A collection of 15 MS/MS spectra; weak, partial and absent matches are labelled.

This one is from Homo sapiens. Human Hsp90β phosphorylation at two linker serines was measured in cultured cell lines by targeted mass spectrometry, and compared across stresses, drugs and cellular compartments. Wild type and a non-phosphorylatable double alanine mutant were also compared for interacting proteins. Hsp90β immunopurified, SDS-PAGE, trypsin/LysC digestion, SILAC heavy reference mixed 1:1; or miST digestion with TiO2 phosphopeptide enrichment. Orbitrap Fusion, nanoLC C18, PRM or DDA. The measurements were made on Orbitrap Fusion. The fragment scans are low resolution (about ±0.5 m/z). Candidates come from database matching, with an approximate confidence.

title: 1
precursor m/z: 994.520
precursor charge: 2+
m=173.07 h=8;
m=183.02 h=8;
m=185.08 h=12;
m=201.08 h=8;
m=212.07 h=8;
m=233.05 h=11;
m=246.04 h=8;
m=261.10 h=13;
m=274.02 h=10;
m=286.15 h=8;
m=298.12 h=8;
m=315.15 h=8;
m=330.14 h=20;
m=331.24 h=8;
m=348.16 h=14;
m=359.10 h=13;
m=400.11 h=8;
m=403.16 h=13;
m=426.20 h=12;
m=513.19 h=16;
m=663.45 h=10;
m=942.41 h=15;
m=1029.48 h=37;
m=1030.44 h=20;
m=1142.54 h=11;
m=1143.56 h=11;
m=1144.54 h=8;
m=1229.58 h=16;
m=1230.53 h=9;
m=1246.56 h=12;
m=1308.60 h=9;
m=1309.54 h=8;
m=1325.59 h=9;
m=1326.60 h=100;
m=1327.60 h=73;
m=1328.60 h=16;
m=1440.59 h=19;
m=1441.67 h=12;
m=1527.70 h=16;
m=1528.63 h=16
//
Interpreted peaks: 185.08: y1 | 233.05: a2 | 261.10: b2 | 330.14: b3-H2O | 348.16: b3 | 426.20: y4 | 513.19: y5 | 942.41: y9 | 1029.48: y10 | 1030.44: y10 M+1 | 1142.54: y11 | 1229.58: y12 | 1230.53: y12 M+1 | 1308.60: y13-H2O | 1309.54: y13-H2O M+1 | 1326.60: y13 | 1327.60: y13 M+1 | 1440.59: y14 | 1441.67: y14 M+1 | 1527.70: y15 | 1528.63: y15 M+1
Putative IDs:
- LFSLSNPSLSTTNLSGPSR(+10): 99%
Matched intensity: 72%
Protein match: CREB-regulated transcription coactivator 3 (CRTC3, Q6UUV7)

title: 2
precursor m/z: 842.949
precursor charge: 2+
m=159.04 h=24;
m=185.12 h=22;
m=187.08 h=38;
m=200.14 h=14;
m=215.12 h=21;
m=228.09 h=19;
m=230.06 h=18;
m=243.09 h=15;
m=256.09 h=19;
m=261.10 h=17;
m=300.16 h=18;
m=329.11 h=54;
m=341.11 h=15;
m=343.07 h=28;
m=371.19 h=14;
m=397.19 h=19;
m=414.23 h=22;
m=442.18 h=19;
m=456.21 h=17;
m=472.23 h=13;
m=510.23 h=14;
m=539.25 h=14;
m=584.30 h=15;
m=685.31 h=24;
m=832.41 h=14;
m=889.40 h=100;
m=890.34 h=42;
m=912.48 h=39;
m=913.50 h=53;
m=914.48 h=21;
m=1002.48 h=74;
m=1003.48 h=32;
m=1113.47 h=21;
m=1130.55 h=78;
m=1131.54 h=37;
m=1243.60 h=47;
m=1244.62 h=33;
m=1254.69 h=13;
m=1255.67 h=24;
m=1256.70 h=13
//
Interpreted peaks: 185.12: y1 | 187.08: a2 | 215.12: b2 | 256.09: y2 | 329.11: b3 | 414.23: a4 | 442.18: b4 | 584.30: y5 | 685.31: y6 | 832.41: y7 | 889.40: y8 | 890.34: y8 M+1 | 1002.48: y9 | 1003.48: y9 M+1 | 1113.47: y10-NH3 | 1130.55: y10 | 1131.54: y10 M+1 | 1243.60: y11 | 1244.62: y11 M+1
Putative IDs:
- VDNLLQLGFTAQEAR(+10): 99%
Matched intensity: 63%
Protein match: NEDD8 ultimate buster 1 (NUB1, Q9Y5A7)

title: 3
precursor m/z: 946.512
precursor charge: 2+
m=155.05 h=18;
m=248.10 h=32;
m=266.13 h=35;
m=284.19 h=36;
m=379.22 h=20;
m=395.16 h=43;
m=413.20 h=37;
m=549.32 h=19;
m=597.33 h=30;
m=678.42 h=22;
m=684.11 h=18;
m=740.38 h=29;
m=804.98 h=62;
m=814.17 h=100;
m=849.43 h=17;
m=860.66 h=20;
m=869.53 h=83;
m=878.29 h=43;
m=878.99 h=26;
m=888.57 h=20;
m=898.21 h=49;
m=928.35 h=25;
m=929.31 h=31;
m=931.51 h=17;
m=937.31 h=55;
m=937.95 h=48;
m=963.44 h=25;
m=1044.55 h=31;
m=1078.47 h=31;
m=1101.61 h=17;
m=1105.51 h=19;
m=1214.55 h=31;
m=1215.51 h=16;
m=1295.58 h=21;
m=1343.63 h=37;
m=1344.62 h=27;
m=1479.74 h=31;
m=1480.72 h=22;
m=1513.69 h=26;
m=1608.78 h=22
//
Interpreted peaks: 155.05: y1 | 248.10: b2-H2O | 266.13: b2 | 284.19: y2 | 379.22: b3 | 395.16: y3-H2O | 413.20: y3 | 549.32: b5 | 597.33: y5 | 678.42: b6 | 684.11: b12^2 | 740.38: b13^2 | 804.98: b14^2 or y14-H2O^2 | 814.17: y14^2 | 869.53: b15^2 or y15-H2O^2 | 878.29: y15^2 | 937.31: prec-H2O^2 | 963.44: y8 | 1044.55: b9 | 1078.47: y9 | 1214.55: y10 | 1215.51: y10 M+1 | 1295.58: b11 | 1343.63: y11 | 1344.62: y11 M+1 | 1479.74: b13 | 1480.72: b13 M+1 | 1513.69: y13 | 1608.78: b14
Putative IDs:
- K(+8)ELGLEK(+8)DDK(+8)DAIEEK(+8): 99%
Matched intensity: 78%
Protein match: Lon protease homolog, mitochondrial (LONP1, P36776)

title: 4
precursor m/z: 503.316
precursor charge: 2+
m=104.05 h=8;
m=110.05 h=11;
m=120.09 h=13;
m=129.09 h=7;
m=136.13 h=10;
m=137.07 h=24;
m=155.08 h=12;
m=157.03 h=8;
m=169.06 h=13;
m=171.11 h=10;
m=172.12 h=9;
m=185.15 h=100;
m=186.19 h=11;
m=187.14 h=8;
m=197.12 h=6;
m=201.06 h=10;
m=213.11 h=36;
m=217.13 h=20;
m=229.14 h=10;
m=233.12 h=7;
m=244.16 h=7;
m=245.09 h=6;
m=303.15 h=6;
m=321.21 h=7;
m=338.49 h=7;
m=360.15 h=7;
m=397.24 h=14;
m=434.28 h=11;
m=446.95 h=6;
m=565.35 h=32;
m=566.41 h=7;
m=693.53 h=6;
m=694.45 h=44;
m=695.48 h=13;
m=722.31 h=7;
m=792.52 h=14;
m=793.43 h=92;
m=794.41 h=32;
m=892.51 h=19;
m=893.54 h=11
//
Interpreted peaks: 104.05: immonium M | 185.15: a2 or y1 | 213.11: b2 | 303.15: y2-H2O | 321.21: y2 | 397.24: y6^2 | 434.28: y3 | 446.95: y7^2 | 565.35: y4 | 566.41: y4 M+1 | 694.45: y5 | 695.48: y5 M+1 | 793.43: y6 | 794.41: y6 M+1 | 892.51: y7 | 893.54: y7 M+1
Putative IDs:
- IVVEMIK(+8)R(+10): 99%
Matched intensity: 64%
Protein match: Exportin-5 (XPO5, Q9HAV4)

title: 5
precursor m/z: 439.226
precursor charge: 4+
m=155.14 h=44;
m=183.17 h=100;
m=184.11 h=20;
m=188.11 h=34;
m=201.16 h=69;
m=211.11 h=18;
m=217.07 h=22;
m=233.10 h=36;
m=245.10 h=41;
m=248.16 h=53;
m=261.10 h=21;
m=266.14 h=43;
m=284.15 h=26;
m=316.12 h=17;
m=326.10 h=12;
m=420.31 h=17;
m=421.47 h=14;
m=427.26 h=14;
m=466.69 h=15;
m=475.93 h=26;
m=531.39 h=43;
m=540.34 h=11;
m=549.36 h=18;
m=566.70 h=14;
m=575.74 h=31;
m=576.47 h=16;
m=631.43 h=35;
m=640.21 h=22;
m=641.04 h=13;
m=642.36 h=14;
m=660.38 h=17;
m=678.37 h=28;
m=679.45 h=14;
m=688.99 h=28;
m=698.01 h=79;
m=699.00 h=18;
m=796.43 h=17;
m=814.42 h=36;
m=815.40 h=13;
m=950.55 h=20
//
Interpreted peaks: 155.14: y1 | 233.10: a2 | 261.10: b2 | 266.14: y2-H2O | 284.15: y2 | 420.31: y3 | 427.26: y10^3 | 475.93: y7^2 | 540.34: y8^2 | 549.36: y4 | 575.74: y9^2 | 640.21: y10^2 | 660.38: y5-H2O | 678.37: y5 | 679.45: y5 M+1 | 688.99: y11-H2O^2 | 698.01: y11^2 | 796.43: y6-H2O | 814.42: y6 | 815.40: y6 M+1 | 950.55: y7
Putative IDs:
- MEVDEAEK(+8)K(+8)EEK(+8)EK(+8): 99%
Matched intensity: 50%
Protein match: 26S proteasome non-ATPase regulatory subunit 1 (PSMD1, Q99460)

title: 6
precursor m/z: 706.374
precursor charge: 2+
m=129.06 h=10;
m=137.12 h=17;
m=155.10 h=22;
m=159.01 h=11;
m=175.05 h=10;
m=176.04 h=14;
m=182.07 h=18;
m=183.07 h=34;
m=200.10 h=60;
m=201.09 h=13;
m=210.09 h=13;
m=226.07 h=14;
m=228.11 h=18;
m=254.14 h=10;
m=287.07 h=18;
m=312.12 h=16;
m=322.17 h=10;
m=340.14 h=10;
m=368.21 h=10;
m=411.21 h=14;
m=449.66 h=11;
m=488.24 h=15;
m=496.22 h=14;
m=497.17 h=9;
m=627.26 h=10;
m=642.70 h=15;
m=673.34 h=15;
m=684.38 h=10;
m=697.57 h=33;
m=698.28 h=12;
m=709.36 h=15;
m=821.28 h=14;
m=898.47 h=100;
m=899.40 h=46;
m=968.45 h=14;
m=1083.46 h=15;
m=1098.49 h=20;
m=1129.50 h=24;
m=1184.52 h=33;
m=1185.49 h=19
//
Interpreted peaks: 137.12: y1-H2O | 155.10: y1 | 200.10: a2 | 210.09: b2-H2O | 228.11: b2 | 254.14: y2 | 312.12: b3-NH3 | 368.21: b4-H2O | 449.66: y8^2 | 488.24: y4 | 496.22: b5-H2O | 673.34: y6 | 697.57: prec-H2O^2 | 898.47: y8 | 899.40: y8 M+1 | 1083.46: y10 | 1184.52: y11 | 1185.49: y11 M+1
Putative IDs:
- QVTGQPQNASFVK(+8): 99%
Matched intensity: 59%
Protein match: Torsin-1A-interacting protein 1 (TOR1AIP1, Q5JTV8)

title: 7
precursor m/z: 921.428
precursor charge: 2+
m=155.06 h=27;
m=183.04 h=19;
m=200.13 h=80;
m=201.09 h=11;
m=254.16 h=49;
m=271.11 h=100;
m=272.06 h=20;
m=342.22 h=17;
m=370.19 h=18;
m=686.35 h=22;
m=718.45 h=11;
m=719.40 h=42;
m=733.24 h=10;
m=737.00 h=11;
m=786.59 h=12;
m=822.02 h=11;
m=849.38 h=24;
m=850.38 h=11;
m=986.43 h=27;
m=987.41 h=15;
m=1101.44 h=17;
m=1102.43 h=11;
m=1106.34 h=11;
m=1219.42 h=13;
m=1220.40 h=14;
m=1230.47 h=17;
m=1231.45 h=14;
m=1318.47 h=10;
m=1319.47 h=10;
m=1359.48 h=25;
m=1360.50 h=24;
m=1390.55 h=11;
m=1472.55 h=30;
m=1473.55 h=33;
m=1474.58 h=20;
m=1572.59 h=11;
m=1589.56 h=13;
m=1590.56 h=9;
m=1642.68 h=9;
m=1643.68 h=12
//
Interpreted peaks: 155.06: y1 | 183.04: b2-NH3 | 200.13: b2 | 254.16: y2 | 271.11: b3 | 342.22: a4 | 370.19: b4 | 686.35: y6 | 737.00: y12^2 | 786.59: y13^2 | 822.02: y14^2 | 849.38: y7 | 850.38: y7 M+1 | 986.43: y8 | 987.41: y8 M+1 | 1101.44: y9 | 1102.43: y9 M+1 | 1230.47: y10 | 1231.45: y10 M+1 | 1359.48: y11 | 1360.50: y11 M+1 | 1472.55: y12 | 1473.55: b13 | 1474.58: b13 M+1 | 1642.68: y14
Putative IDs:
- AQAVLEEDHYGMEDVK(+8): 99%
Matched intensity: 76%
Protein match: Lon protease homolog, mitochondrial (LONP1, P36776)

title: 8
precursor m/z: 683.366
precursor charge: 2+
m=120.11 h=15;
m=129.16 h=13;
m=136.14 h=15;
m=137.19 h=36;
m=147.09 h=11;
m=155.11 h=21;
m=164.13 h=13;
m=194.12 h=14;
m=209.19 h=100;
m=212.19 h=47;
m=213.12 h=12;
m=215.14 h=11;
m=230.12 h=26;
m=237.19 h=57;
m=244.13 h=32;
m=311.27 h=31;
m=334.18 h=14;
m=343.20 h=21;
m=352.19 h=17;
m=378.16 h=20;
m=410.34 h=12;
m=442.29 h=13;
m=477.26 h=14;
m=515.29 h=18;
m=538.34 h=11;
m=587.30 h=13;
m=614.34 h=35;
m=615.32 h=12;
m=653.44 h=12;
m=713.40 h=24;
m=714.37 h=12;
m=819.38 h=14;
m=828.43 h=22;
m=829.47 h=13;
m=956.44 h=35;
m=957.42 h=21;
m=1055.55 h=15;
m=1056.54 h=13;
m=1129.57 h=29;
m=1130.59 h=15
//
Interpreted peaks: 136.14: immonium Y | 137.19: y1-H2O | 155.11: y1 | 194.12: y2-H2O | 209.19: a2 | 212.19: y2 | 237.19: b2 | 311.27: y3 | 334.18: b3-H2O | 352.19: b3 | 410.34: y4 | 515.29: b4 | 538.34: y5 | 614.34: b5 | 615.32: b5 M+1 | 653.44: y6 | 713.40: b6 | 714.37: b6 M+1 | 828.43: b7 | 829.47: b7 M+1 | 956.44: b8 | 957.42: b8 M+1 | 1055.55: b9 | 1129.57: y10 | 1130.59: y10 M+1
Putative IDs:
- HVDYVVDQVVGK(+8): 99%
Matched intensity: 73%
Protein match: DNA topoisomerase 2-beta (TOP2B, Q02880)

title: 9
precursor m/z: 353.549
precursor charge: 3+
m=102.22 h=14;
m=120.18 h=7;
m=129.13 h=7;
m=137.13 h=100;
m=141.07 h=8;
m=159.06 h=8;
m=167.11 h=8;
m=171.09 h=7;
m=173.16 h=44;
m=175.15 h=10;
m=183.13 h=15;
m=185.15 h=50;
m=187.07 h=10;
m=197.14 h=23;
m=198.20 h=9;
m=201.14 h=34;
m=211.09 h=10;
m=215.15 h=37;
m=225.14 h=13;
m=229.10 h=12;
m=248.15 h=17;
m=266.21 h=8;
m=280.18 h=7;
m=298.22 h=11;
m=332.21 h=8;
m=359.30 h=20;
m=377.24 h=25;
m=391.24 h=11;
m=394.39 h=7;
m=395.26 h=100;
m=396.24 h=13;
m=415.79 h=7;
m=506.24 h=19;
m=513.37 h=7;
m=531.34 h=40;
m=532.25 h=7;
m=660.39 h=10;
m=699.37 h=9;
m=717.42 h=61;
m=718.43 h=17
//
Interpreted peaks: 167.11: y1-H2O | 185.15: y1 | 201.14: a2 | 211.09: b2-H2O | 229.10: b2 | 266.21: y4^2 | 280.18: y2-H2O | 298.22: y2 | 359.30: y6^2 | 377.24: y3-H2O | 395.26: y3 | 396.24: y3 M+1 | 415.79: y7^2 | 531.34: y4 | 532.25: y4 M+1 | 660.39: y5 | 699.37: y6-H2O | 717.42: y6 | 718.43: y6 M+1
Putative IDs:
- VELGEK(+8)PLR(+10): 99%
Matched intensity: 54%
Protein match: Extended synaptotagmin-1 (ESYT1, Q9BSJ8)

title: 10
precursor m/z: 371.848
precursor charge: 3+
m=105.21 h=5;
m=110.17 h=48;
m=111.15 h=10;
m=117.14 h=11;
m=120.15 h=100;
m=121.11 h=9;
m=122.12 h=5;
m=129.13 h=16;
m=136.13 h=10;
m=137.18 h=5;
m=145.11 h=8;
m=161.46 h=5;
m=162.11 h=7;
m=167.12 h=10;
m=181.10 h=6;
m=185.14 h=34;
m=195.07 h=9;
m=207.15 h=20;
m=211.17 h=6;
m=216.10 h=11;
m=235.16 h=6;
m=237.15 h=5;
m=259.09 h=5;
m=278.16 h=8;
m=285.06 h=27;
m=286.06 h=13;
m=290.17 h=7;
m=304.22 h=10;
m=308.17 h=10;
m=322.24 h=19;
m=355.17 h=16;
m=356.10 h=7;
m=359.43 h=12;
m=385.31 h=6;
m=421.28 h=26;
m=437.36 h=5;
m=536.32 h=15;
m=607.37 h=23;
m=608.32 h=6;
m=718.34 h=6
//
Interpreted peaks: 110.17: immonium H | 117.14: a2 | 120.15: immonium F | 145.11: b2 | 167.12: y1-H2O | 185.14: y1 | 211.17: y3^2 | 304.22: y5^2 or y2-H2O | 322.24: y2 | 359.43: y6-H2O^2 | 421.28: y3 | 536.32: y4 | 607.37: y5 | 608.32: y5 M+1 | 718.34: y6-NH3
Putative IDs:
- GSFSQADVHR(+10): 99%
Matched intensity: 59%
Protein match: Transcription factor p65 (RELA, Q04206)

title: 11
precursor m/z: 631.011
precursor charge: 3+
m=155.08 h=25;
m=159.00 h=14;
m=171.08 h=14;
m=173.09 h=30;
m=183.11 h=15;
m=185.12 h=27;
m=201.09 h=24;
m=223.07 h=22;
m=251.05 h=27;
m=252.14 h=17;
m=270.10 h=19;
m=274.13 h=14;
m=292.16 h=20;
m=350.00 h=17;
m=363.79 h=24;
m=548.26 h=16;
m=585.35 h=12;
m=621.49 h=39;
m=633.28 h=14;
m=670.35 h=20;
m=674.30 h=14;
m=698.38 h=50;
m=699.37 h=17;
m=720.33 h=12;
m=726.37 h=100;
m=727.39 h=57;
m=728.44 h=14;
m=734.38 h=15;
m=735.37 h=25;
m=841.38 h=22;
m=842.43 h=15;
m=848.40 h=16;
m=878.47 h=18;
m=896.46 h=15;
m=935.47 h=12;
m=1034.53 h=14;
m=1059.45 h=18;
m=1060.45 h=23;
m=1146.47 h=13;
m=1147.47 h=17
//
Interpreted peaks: none made
Putative IDs: unknown

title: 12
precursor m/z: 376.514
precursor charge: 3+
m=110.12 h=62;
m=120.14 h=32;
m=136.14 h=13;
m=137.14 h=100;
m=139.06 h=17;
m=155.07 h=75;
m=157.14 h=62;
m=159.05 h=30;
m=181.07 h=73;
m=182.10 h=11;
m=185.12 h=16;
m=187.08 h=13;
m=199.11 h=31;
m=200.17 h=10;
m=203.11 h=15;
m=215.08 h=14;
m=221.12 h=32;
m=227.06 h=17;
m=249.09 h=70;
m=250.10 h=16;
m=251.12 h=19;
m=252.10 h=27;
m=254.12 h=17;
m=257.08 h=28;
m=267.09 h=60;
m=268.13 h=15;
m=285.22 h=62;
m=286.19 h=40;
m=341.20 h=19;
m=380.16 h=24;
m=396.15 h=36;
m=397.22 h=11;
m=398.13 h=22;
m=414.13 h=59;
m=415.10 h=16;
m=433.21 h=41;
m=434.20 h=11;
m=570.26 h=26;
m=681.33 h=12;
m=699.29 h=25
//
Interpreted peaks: 110.12: immonium H | 120.14: immonium F | 137.14: y1-H2O | 155.07: y1 | 215.08: b4^2 | 227.06: b2-H2O | 286.19: y2 | 341.20: y5-H2O^2 | 433.21: y3 | 434.20: y3 M+1 | 570.26: y4 | 681.33: y5-H2O | 699.29: y5
Putative IDs:
- EDAIEHFMK(+8): 99%
Matched intensity: 37%
Protein match: Poly [ADP-ribose] polymerase 1 (PARP1, P09874)

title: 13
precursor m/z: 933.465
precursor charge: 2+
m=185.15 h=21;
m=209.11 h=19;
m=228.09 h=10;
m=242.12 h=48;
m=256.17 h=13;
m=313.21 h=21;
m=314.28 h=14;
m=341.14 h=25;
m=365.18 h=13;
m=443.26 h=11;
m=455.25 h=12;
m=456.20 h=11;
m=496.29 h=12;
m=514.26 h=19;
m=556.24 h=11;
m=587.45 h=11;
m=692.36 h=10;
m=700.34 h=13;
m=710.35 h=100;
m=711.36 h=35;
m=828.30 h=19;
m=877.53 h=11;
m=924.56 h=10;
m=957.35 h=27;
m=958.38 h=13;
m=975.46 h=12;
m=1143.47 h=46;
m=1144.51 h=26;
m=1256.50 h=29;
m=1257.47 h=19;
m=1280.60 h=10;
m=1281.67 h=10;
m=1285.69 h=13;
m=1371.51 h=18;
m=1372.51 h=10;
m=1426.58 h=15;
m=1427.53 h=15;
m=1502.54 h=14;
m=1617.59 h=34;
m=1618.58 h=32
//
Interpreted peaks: none made
Putative IDs: unassigned

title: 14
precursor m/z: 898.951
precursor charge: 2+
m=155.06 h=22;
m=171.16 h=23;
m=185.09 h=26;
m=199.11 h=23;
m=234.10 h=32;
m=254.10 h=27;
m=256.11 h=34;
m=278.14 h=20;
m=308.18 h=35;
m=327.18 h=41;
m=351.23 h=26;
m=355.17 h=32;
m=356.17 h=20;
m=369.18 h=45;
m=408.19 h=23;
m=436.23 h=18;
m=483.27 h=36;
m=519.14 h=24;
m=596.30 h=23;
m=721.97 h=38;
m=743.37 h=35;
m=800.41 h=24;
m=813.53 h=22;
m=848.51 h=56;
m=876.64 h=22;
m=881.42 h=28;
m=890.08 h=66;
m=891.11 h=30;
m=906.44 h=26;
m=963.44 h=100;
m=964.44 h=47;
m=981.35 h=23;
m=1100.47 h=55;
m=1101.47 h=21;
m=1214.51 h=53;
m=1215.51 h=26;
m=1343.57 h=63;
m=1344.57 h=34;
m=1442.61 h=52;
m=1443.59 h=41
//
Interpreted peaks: 171.16: a2 | 185.09: y1 | 199.11: b2 | 254.10: y2-H2O | 256.11: b3 | 327.18: a4 | 351.23: y3-H2O | 355.17: b4 | 369.18: y3 | 436.23: b5-H2O | 483.27: y4 | 596.30: y5 | 721.97: y12^2 | 743.37: y6 | 848.51: y15^2 | 890.08: prec-H2O^2 | 906.44: y7 | 963.44: y8 | 964.44: y8 M+1 | 1100.47: y9 | 1101.47: y9 M+1 | 1214.51: y10 | 1215.51: y10 M+1 | 1343.57: y11 | 1344.57: y11 M+1 | 1442.61: y12 | 1443.59: y12 M+1
Putative IDs:
- TPGVVENHGYFLNPSR(+10): 99%
Matched intensity: 77%
Protein match: Ubiquitin conjugation factor E4 A (UBE4A, Q14139)

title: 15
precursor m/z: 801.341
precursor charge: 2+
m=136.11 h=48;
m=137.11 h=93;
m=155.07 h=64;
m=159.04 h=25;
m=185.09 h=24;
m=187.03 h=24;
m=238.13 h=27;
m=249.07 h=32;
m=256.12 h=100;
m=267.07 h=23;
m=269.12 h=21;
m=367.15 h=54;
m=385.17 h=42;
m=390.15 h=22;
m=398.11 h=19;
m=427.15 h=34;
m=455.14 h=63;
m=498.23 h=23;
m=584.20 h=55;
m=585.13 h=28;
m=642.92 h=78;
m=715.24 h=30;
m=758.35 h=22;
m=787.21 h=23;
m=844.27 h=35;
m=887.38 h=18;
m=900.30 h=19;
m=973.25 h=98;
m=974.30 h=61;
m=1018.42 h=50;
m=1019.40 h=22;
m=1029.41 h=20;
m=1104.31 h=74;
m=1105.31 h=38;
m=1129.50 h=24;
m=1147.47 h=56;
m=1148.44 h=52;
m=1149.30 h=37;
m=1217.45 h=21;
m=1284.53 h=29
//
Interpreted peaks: 137.11: y1-H2O | 155.07: y1 | 159.04: a2 | 187.03: b2 | 238.13: y2-H2O | 256.12: y2 | 367.15: y3-H2O | 385.17: y3 | 427.15: a4 | 455.14: b4 | 498.23: y4 | 584.20: b5 | 642.92: y10^2 | 715.24: b6 | 758.35: y6 | 844.27: b7 | 887.38: y7 | 973.25: b8 | 974.30: b8 M+1 | 1018.42: y8 | 1019.40: y8 M+1 | 1104.31: b9 | 1105.31: b9 M+1 | 1129.50: y9-H2O | 1147.47: y9 | 1217.45: b10 | 1284.53: y10
Putative IDs:
- DAMHEMEEMIETK(+8): 99%
Matched intensity: 77%
Protein match: Nucleolar protein 14 (NOP14, P78316)